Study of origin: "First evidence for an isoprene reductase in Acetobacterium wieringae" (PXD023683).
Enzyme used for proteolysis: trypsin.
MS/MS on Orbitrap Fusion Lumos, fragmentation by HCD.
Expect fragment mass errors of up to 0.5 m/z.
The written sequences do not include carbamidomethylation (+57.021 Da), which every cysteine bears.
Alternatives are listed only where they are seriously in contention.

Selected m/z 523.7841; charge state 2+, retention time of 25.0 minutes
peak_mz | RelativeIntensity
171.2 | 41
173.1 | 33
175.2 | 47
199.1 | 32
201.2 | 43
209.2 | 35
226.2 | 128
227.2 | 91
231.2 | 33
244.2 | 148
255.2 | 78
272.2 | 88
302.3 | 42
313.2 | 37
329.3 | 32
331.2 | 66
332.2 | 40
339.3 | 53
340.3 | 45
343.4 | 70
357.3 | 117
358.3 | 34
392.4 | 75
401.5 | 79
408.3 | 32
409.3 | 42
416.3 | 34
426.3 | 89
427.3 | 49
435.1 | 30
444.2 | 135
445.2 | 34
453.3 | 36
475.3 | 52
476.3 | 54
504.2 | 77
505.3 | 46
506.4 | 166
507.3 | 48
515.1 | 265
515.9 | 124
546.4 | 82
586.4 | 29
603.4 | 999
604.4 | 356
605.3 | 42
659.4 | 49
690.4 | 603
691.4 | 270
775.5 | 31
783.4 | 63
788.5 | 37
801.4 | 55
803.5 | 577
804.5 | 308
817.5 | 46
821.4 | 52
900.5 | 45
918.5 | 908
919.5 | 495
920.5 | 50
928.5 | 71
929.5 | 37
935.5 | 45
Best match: KDLSPYAPR
Certainty: very high
Next best: nothing close
PTMs: none
Molecular formula: C47H75N13O14
Monoisotopic mass: 1045.5556 Da
Mass error: -1.9 ppm
Cleavages seen: 7 of 8
Order not fixed by the main ion series: Y6-A7
Assigned peaks: y1 at 175.2; y2 at 272.2; y4 at 506.4; y5 at 603.4; y6 at 690.4; y7 at 803.5; y8 at 918.5; b2 at 244.2; b3 at 357.3; b4 at 444.2; b7 at 775.5; y2-17 at 255.2; y5-17 at 586.4; y8-18 at 900.5; b2-18 at 226.2; b3-18 at 339.3; b4-18 at 426.3; a3 at 329.3; a4 at 416.3; precursor-18^2 at 515.1; b3 13C at 358.3; b4 13C at 445.2; y4 13C at 507.3; y5 13C at 604.4; y6 13C at 691.4; y7 13C at 804.5; y8 13C at 919.5